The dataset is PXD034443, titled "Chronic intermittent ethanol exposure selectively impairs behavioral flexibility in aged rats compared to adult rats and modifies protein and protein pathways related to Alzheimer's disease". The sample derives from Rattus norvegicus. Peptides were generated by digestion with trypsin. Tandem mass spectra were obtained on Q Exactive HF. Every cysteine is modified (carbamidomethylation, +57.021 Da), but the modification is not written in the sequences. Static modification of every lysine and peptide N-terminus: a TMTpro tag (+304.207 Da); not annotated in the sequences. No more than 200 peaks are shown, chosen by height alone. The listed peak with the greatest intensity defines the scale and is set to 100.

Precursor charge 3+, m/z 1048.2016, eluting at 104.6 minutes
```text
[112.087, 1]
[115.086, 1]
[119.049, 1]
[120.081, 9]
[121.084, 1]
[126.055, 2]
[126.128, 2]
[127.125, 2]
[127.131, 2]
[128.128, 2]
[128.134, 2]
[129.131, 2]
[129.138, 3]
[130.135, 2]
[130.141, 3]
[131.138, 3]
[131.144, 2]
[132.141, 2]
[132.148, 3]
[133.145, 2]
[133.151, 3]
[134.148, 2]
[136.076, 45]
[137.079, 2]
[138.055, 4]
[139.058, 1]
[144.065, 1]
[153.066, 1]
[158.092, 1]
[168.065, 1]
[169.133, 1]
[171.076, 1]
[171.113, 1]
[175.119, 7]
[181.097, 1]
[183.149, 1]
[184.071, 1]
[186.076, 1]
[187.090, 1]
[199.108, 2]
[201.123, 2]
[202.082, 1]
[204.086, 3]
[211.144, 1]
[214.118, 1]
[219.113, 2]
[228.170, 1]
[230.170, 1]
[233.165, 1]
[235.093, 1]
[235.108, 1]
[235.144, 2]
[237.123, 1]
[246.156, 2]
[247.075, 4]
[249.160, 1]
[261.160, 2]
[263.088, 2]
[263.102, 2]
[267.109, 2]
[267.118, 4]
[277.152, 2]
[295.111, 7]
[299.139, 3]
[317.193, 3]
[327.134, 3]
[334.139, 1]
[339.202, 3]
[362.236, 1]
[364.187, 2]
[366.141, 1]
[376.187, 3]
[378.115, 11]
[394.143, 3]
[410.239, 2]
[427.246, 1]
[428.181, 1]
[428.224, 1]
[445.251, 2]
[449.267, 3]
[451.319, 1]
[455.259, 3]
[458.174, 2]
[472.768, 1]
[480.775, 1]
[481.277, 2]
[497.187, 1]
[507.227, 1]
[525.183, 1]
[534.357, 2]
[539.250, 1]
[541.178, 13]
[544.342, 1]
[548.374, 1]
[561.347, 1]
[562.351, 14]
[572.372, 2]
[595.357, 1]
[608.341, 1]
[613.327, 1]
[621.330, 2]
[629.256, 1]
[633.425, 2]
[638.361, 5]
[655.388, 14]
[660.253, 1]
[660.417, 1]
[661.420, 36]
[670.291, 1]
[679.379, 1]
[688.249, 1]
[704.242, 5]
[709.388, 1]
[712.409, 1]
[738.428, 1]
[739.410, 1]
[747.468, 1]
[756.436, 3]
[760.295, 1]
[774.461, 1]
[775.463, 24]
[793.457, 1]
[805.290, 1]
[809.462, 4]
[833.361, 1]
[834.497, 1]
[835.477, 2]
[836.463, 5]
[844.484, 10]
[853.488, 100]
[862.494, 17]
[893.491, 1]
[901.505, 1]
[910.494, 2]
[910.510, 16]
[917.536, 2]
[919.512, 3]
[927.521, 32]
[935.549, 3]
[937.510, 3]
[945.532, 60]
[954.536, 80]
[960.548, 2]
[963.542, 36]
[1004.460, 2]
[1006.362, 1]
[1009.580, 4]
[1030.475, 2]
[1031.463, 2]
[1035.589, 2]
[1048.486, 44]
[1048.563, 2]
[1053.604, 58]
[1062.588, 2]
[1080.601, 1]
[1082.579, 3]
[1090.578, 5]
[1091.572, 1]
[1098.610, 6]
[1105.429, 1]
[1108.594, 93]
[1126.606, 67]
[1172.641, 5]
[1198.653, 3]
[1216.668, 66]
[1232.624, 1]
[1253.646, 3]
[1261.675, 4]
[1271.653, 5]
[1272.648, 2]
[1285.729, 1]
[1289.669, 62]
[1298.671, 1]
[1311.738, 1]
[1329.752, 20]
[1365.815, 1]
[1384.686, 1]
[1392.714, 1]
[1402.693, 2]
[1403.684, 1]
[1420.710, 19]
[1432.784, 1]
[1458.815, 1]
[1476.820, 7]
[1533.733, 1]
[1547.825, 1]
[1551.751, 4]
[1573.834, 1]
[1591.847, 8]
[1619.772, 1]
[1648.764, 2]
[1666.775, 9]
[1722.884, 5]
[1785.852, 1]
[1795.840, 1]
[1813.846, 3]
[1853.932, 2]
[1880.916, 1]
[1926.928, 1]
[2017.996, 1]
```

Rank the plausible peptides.
GSLVNSTYYMMDFLYVTPTPLQAAR (very high)

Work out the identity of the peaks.
853.488 = y8, 1108.594 = b8-H2O, 954.536 = y9, 1126.606 = b8, 1216.668 = y11, 1289.669 = b9, 945.532 = b7-H2O, 1053.604 = y10, 136.076 = imm Y, 963.542 = b7, 661.420 = b4, 775.463 = b5, 1329.752 = y12, 1420.710 = b10, 862.494 = b6, 655.388 = y6, 562.351 = b3, 541.178 = YMMD internal, 378.115 = MMD internal, 844.484 = b6-H2O, 120.081 = imm F, 1666.775 = b12, 1591.847 = y14, 175.119 = y1, 1476.820 = y13, 295.111 = YM internal, 1098.610 = a8, 836.463 = y8-NH3, 1271.653 = b9-H2O, 638.361 = y6-NH3, 1722.884 = y15, 267.118 = YM-CO internal, 1551.751 = b11, 1261.675 = a9, 247.075 = MD internal, 132.148 = tag reporter, 339.202 = PLQ internal, 299.139 = YY-CO internal, 394.143 = MDF internal, 449.267 = b2, 327.134 = YY internal, 937.510 = y9-NH3, 1813.846 = b13, 1198.653 = y11-H2O, 756.436 = y7, 317.193 = y3, 935.549 = a7, 130.141 = tag reporter, 376.187 = DFL internal, 131.138 = tag reporter, 129.138 = tag reporter, 133.151 = tag reporter, 126.128 = tag reporter, 133.145 = tag reporter, 1035.589 = y10-H2O, 128.134 = tag reporter, 132.141 = tag reporter, 137.079 = imm Y+i, 445.251 = y4, 127.131 = tag reporter, 131.144 = tag reporter, 128.128 = tag reporter, 277.152 = LY internal, 129.131 = tag reporter, 364.187 = YVT internal, 1402.693 = b10-H2O, 246.156 = y2, 127.125 = tag reporter, 130.135 = tag reporter, 1853.932 = y16, 201.123 = SL internal, 835.477 = y8-H2O, 410.239 = PLQA internal, 263.102 = DF internal, 134.148 = tag reporter, 199.108 = TP internal, 633.425 = a4, 1648.764 = b12-H2O, 263.088 = MM internal, 481.277 = PLQAA internal, 458.174 = YYM internal, 534.357 = a3, 261.160 = FL internal, 1272.648 = b9-H2O+i, 211.144 = PL internal, 1392.714 = a10, 249.160 = LY-CO internal, 233.165 = FL-CO internal, 235.108 = DF-CO internal, 214.118 = VN internal, 428.181 = TYY internal, 362.236 = b1, 171.113 = TP-CO internal, 183.149 = PL-CO internal, 235.093 = MM-CO internal, 428.224 = y4-NH3, 184.071 = NS-H2O internal, 507.227 = MDFL internal, 525.183 = MMDF internal, 608.341 = PTPLQA internal, 1533.733 = b11-H2O, 427.246 = y8^2, 158.092 = y1-NH3, 747.468 = a5, 834.497 = a6, 1311.738 = y12-H2O, 739.410 = y7-NH3, 1926.928 = b14, 544.342 = b3-H2O, 539.250 = DFLY internal, 181.097 = TP-H2O internal, 1573.834 = y14-H2O, 1785.852 = a13, 1403.684 = b10-H2O+i, 121.084 = imm F+i, 738.428 = y7-H2O, 1458.815 = y13-H2O, 202.082 = NS internal, 112.087 = imm R-NH3, 1795.840 = b13-H2O

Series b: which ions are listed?
b1, b2, b3, b4, b5, b6, b7, b8, b9, b10, b11, b12, b13 and b14.